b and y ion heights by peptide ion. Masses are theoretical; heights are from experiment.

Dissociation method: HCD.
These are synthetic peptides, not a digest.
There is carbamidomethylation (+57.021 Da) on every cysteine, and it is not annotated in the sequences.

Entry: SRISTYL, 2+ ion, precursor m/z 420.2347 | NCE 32
132.102[70] [y1] 244.140[6] [b2] 273.156[1] [b5^2] 295.165[16] [y2]
357.224[4] [b3] 444.257[9] [b4] 545.304[100] [b5] 708.367[87] [b6]

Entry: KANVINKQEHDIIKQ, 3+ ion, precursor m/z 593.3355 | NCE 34
147.076[100] [y1] 200.139[8] [b2] 275.171[52] [y2] 314.182[5] [b3]
377.216[5] [y6^2] 388.255[8] [y3] 413.251[14] [b4] 501.340[5] [y4]
513.291[2] [b9^2] 526.335[12] [b5] 569.814[3] [y9^2] 581.820[9] [b10^2]
616.366[8] [y5] 626.836[6] [y10^2] 639.333[59] [b11^2] 683.378[9] [y11^2]
695.875[56] [b12^2] 732.912[3] [y12^2] 752.418[30] [b13^2] 753.425[16] [y6]
768.473[8] [b7] 789.934[9] [y13^2] 816.465[12] [b14^2] 825.452[11] [y14^2]
882.468[6] [y7] 1010.527[3] [y8] 1025.574[3] [b9] 1252.664[3] [y10]
1390.744[3] [b12]

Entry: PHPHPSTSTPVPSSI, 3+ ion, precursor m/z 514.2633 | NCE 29
110.071[4] [immonium H] 132.102[18] [y1] 219.134[40] [y2] 235.119[53] [b2]
306.166[9] [y3] 377.685[3] [b7^2] 403.219[100] [y4] 421.201[3] [b8^2]
469.231[19] [b4] 471.725[37] [b9^2] 520.251[38] [b10^2] 569.786[65] [b11^2]
618.312[8] [b12^2] 653.315[6] [b6] 661.828[2] [b13^2] 705.344[2] [b14^2]
754.363[4] [b7] 841.395[5] [b8] 942.443[26] [b9] 1138.564[16] [b11]

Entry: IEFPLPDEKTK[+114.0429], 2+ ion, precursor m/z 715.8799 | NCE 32
243.134[61] [b2] 261.156[4] [y1] 362.203[6] [y2] 390.202[7] [b3]
416.214[19] [y6^2] 472.756[4] [y7^2] 487.255[5] [b4] 490.298[8] [y3]
521.282[6] [y8^2] 585.806[1] [b10^2] 594.817[21] [y9^2] 600.339[2] [b5]
619.341[16] [y4] 734.368[4] [y5] 831.421[100] [y6] 944.505[13] [y7]
1041.557[49] [y8] 1188.626[8] [y9]

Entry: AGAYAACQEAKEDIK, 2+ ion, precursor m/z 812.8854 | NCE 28
129.066[4] [b2] 147.113[35] [y1] 200.103[25] [b3] 260.197[91] [y2]
363.166[28] [b4] 375.224[16] [y3] 434.203[31] [b5] 504.266[17] [y4]
505.241[16] [b6] 560.769[8] [y9^2] 596.287[19] [y10^2] 631.806[29] [y11^2]
632.361[13] [y5] 665.271[3] [b7] 683.291[19] [b13^2] 703.398[18] [y6]
713.338[50] [y12^2] 748.856[24] [y13^2] 777.367[13] [y14^2] 832.441[19] [y7]
922.372[11] [b9] 960.500[21] [y8] 993.409[5] [b10] 1120.530[67] [y9]
1191.567[100] [y10] 1250.547[12] [b12] 1262.604[62] [y11] 1365.574[80] [b13]
1425.668[13] [y12] 1478.658[16] [b14]

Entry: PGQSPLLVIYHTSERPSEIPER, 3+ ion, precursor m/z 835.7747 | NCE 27
155.081[3] [b2] 175.119[8] [y1] 283.140[24] [b3] 370.172[15] [b4]
492.267[3] [y8^2] 514.298[5] [y4] 600.304[3] [y10^2] 650.828[5] [y11^2]
693.393[5] [b7] 719.358[5] [y12^2] 730.373[3] [y6] 800.889[10] [y13^2]
827.426[17] [y7] 857.431[20] [y14^2] 906.966[19] [y15^2] 963.508[17] [y16^2]
996.513[3] [b18^2] 1020.050[7] [y17^2] 1068.576[100] [y18^2] 1112.092[42] [y19^2]
1112.569[41] [y9] 1204.632[17] [y21^2] 1300.649[5] [y11]

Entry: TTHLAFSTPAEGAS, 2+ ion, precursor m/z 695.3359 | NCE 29
106.050[12] [y1] 177.087[14] [y2] 340.162[18] [b3] 453.246[58] [b4]
524.283[66] [b5] 531.241[83] [y6] 578.785[26] [b11^2] 607.296[58] [b12^2]
642.815[20] [b13^2] 671.351[75] [b6] 758.383[49] [b7] 859.431[100] [b8]
1027.521[32] [b10] 1156.563[54] [b11] 1213.585[26] [b12]

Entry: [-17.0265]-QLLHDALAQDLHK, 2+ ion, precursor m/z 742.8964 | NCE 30
147.113[25] [y1] 225.123[3] [b2] 284.172[68] [y2] 338.207[4] [b3]
397.256[49] [y3] 475.266[59] [b4] 512.283[17] [y4] 574.296[100] [y10^2]
590.293[82] [b5] 630.838[18] [y11^2] 640.341[18] [y5] 661.330[75] [b6]
669.844[42] [b12^2] 711.378[55] [y6] 774.414[60] [b7] 824.462[35] [y7]
845.452[30] [b8] 895.500[51] [y8] 973.510[17] [b9] 1010.527[77] [y9]
1088.537[78] [b10] 1147.585[10] [y10] 1201.621[49] [b11] 1338.680[5] [b12]